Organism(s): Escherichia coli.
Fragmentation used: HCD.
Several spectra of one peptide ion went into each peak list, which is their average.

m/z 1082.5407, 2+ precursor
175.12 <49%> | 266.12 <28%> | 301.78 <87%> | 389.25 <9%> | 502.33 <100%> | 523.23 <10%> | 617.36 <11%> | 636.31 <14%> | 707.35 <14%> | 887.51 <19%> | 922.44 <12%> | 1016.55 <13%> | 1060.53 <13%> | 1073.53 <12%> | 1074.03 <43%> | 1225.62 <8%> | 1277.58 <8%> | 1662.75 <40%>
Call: HQEQLAGGTPEENRDILTR (confident, 99%)
Elemental formula: C89H146N30O33 | Theoretical neutral mass: 2163.0669 Da | Protein's organism: Escherichia coli
Assigned peaks: 502.33 -> y4+, 175.12 -> y1+, 1074.03 -> parent-NH3++, 1662.75 -> b15+, 266.12 -> b2+, 887.51 -> y7+, 707.35 -> b6+, 636.31 -> b5+, 1016.55 -> y8+, 1073.53 -> parent-H2O++, 922.44 -> b9+, 617.36 -> y5+, 523.23 -> b4+, 389.25 -> y3+, 1277.58 -> b12+, 1225.62 -> y10-NH3+